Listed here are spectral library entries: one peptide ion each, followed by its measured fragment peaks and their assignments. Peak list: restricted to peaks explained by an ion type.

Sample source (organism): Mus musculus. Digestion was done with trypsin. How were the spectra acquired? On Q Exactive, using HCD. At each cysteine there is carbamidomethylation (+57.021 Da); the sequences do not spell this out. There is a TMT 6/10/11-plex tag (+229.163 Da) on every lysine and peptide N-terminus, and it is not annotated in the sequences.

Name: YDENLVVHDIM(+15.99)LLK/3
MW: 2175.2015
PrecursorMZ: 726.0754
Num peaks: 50
110.072 100 immonium H
136.076 2 immonium Y
201.124 5 internal DI-CO
209.140 5 internal VH-CO
225.098 3 internal HD-CO
229.119 4 internal DI
230.170 50 cleaved tag
233.132 2 internal IM(+15.99)-CO
237.135 19 internal VH
253.093 56 internal HD
261.127 2 internal IM(+15.99)
352.162 26 internal VHD
359.249 3 y1-NH3
365.239 3 a1
366.177 7 internal HDI
376.154 3 internal DIM(+15.99)
376.276 72 y1
393.234 8 b1
451.230 3 internal VVHD
489.361 51 y2
508.261 29 b2
513.213 3 internal HDIM(+15.99)
525.831 5 y7-CH4SO^2
557.826 3 y7^2
600.318 5 b8^2
602.445 33 y3
609.308 3 a3
637.303 18 b3
657.831 27 b9^2
685.482 50 y4-CH4SO
714.371 3 b10^2
714.875 3 b10^2+i
723.350 6 a4
731.468 2 y4-H2O
749.481 5 y4
751.347 78 b4
787.889 2 b11^2
798.566 27 y5-CH4SO
836.437 26 a5
862.566 4 y5
864.431 89 b5
913.593 28 y6-CH4SO
935.505 8 a6
946.472 2 b6-NH3
963.500 73 b6
977.594 3 y6
1034.573 3 a7
1050.653 9 y7-CH4SO
1062.568 29 b7
1149.720 3 y8-CH4SO
Match confidence: 99%

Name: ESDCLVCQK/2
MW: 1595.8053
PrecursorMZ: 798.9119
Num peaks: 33
133.043 2 immonium C(cam)
230.170 100 cleaved tag
331.218 19 a1
359.213 20 b1
359.250 2 y1-NH3
363.098 1 internal SDC
373.191 1 internal CLV
376.276 32 y1
418.251 3 a2
446.245 8 b2
486.326 1 y2-H2O
487.308 4 y2-NH3
504.335 11 y2
543.261 3 b3-H2O
561.273 46 b3
647.345 2 y3-NH3
664.365 32 y3
693.308 6 a4
721.303 19 b4
763.434 11 y4
790.404 5 precursor-NH3^2
806.392 10 a5
834.387 20 b5
876.518 4 y5
905.461 4 a6
933.454 14 b6
1019.525 2 y6-NH3
1036.549 11 y6
1065.491 2 a7
1093.484 3 b7
1151.574 3 y7
1221.542 3 b8
1238.607 7 y8
Match confidence: 99%

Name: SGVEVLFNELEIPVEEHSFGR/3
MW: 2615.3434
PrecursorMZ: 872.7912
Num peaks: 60
102.056 10 immonium E
110.072 13 immonium H
120.081 93 immonium F
158.093 2 y1-NH3
169.134 25 internal PV-CO
175.119 9 y1
197.129 18 internal PV
215.139 10 internal EL-CO
216.098 5 internal NE-CO
225.098 5 internal HS
225.123 4 internal EL-H2O
226.082 21 internal NE-H2O
229.119 2 internal VE
230.170 29 cleaved tag
232.141 3 y2
233.165 7 internal LF-CO
243.134 11 internal EL
244.093 26 internal NE
259.092 3 internal EE
261.160 3 internal LF
262.119 24 internal FN
302.154 3 y5^2
317.202 5 b1
326.172 6 internal PVE
339.167 4 internal NEL-H2O
357.177 7 internal NEL
374.223 6 b2
375.203 4 internal LFN
379.211 5 y3
391.161 12 internal FNE
422.191 2 y7-H2O^2
445.298 9 a3
455.212 3 internal PVEE
466.241 15 y4
473.293 16 b3
480.731 4 y8^2
529.259 9 y9^2
574.342 8 a4
592.274 3 internal PVEEH
602.335 78 b4
603.294 8 y5
673.410 12 a5
683.392 3 b5-H2O
701.403 100 b5
732.343 14 y6
786.491 4 a6
814.488 78 b6
861.385 15 y7
933.559 3 a7
960.454 5 y8
961.553 19 b7
1039.498 4 y9-H2O
1040.494 5 y9-H2O+i
1057.506 54 y9
1075.595 5 b8
1170.595 5 y10
1171.595 5 y10+i
1204.643 5 b9
1205.648 6 b9+i
1299.630 4 y11
Match confidence: 99%

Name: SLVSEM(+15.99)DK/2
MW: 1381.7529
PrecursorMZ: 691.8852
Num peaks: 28
230.170 65 cleaved tag
289.207 9 a1
317.203 28 b1
359.250 3 y1-NH3
376.276 100 y1
402.292 11 a2
412.277 4 b2-H2O
430.287 33 b2
474.276 3 y2-NH3
491.303 8 y2
501.360 8 a3
529.355 22 b3
574.341 12 y3-CH4SO
588.393 1 a4
598.375 1 b4-H2O
616.387 8 b4
659.885 77 precursor-CH4SO^2
703.382 4 y4-CH4SO
717.435 5 a5
727.419 2 b5-H2O
745.429 8 b5
790.415 17 y5-CH4SO
828.468 2 b6-CH4SO
854.412 1 y5
889.484 10 y6-CH4SO
943.494 14 b7-CH4SO
1002.570 4 y7-CH4SO
1007.495 1 b7
Match confidence: 99%

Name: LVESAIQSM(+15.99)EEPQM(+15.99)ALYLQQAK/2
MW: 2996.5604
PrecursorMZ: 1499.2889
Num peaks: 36
101.071 1 immonium Q
136.076 6 immonium Y
159.076 1 internal SA
226.119 11 internal PQ
230.171 100 cleaved tag
242.149 1 internal IQ
315.260 30 a1
343.255 57 b1
373.154 2 internal PQM(+15.99)
376.276 29 y1
414.329 12 a2
442.324 31 b2
444.194 1 internal PQM(+15.99)A
447.314 22 y2
543.373 3 a3
558.347 5 y3-NH3
571.367 37 b3
575.372 18 y3
630.403 6 a4
640.386 9 b4-H2O
658.398 40 b4
685.421 3 y4-H2O
686.405 5 y4-NH3
701.441 13 a5
703.431 13 y4
711.425 14 b5-H2O
729.435 45 b5
814.526 6 a6
816.516 14 y5
842.519 24 b6
970.580 11 b7
971.581 12 b7+i
979.576 8 y6
1057.610 5 b8
1140.646 2 b9-CH4SO
1398.734 4 b11-CH4SO
Match confidence: 99%

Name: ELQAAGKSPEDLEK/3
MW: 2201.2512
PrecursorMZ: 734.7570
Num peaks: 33
230.171 100 cleaved tag
331.218 13 a1
359.213 39 b1
376.276 49 y1
444.304 5 a2
472.298 19 b2
487.310 2 y2-H2O
505.320 9 y2
572.362 4 a3
573.361 4 internal AGKS
578.860 10 b7^2
579.361 13 b7^2+i
600.356 21 b3
613.366 2 b8-H2O^2
618.404 36 y3
622.376 15 b8^2
643.396 4 a4
671.393 15 b4
702.411 2 y8^2
729.089 4 precursor-NH3^3
730.924 4 y9^2
731.426 5 y9^2+i
742.430 13 b5
766.440 6 y10^2
792.937 17 b11^2
799.448 3 b6
801.959 9 y11^2
865.990 2 y12^2
866.492 2 y12^2+i
913.999 4 b13^2
914.497 6 b13^2+i
959.526 20 y6
1046.561 10 y7
Match confidence: 99%